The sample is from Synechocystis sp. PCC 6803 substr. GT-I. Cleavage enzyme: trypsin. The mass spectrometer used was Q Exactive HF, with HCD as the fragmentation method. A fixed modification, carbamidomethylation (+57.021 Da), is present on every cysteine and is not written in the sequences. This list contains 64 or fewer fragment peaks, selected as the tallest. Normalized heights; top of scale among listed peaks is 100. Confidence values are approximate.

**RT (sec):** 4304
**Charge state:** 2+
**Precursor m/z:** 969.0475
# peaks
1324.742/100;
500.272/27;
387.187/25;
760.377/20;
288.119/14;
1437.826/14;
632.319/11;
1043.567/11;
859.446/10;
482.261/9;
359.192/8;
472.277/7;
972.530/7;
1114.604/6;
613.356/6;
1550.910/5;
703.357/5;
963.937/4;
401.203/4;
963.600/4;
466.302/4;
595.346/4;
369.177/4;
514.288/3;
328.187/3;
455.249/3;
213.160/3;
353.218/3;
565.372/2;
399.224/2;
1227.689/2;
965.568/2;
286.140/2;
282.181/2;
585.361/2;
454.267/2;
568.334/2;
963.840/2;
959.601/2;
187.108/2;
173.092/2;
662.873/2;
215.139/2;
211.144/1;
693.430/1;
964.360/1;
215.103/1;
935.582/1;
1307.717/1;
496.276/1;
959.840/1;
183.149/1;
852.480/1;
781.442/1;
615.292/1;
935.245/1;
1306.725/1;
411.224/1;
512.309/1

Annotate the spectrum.
173.092 b2, 183.149 int(IP-CO), 187.108 int(DV-CO), 211.144 int(IP), 213.160 int(VI), 215.103 int(DV), 282.181 int(PLA), 286.140 int(ADV), 288.119 b3, 328.187 int(DVI), 353.218 int(PLAA), 359.192 a4, 369.177 b4-H2O, 387.187 b4, 399.224 int(ADVI), 466.302 int(PLAAL), 472.277 a5, 482.261 b5-H2O, 500.272 b5, 565.372 int(PLAALV), 585.361 a6, 595.346 b6-H2O, 613.356 b6, 615.292 y5-NH3, 632.319 y5, 662.873 y13^2, 703.357 y6, 760.377 y7, 859.446 y8, 965.568 b10, 972.530 y9, 1043.567 y10, 1114.604 y11, 1227.689 y12, 1306.725 y13-H2O, 1307.717 y13-NH3, 1324.742 y13, 1437.826 y14, 1550.910 y15

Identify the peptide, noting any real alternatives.
TADVIIPLAALVGAPLCSR
Match probability: 0.99

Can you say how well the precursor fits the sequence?
Theoretical m/z = 969.0481, thus error = -0.6 ppm.

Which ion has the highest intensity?
What appears at m/z 1324.742 is y13, namely the last 13 residues (PLAALVGAPLCSR), charge 1+.

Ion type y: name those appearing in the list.
y5, y6, y7, y8, y9, y10, y11, y12, y13, y14 and y15.

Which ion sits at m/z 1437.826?
That's y14 at m/z 1437.826, in other words the last 14 residues (IPLAALVGAPLCSR), charge 1+.